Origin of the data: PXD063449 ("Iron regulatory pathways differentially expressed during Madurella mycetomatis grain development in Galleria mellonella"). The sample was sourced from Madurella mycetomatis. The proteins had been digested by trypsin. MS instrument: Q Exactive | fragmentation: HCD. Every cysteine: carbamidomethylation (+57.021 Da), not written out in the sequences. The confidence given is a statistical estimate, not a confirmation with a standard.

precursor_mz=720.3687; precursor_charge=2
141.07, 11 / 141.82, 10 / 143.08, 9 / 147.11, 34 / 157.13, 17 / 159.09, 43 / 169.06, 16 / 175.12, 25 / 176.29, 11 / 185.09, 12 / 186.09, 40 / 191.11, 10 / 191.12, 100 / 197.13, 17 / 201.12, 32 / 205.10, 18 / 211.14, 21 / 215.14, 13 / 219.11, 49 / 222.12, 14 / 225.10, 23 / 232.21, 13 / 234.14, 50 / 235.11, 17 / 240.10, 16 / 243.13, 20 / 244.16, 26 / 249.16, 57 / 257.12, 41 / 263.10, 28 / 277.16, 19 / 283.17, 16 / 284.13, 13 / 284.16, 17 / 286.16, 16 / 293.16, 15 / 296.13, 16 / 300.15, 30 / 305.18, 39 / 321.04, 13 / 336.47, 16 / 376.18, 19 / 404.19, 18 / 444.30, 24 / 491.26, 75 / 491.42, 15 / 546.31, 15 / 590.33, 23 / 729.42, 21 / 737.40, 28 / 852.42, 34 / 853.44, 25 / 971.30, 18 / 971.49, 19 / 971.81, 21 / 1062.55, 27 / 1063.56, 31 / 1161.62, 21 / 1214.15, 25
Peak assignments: 191.12 is a2; 491.26 is y4; 234.14 is y2; 219.11 is b2; 159.09 is imm W; 257.12 is int GQA; 305.18 is y3; 852.42 is y7; 147.11 is y1; 300.15 is int ALD; 737.40 is y6; 590.33 is y5; 376.18 is int LDF; 404.19 is b4
Peptide call: AFGQALDFVWASK [almost certain, 99%]
Elemental formula: C69H98N16O18 | Share of listed intensity explained: 40% | Protein match: Coatomer subunit beta' (MMYC01_207016, A0A175VV63) | Stretches of unproven order: A1-F2, G3-Q4, A5-L6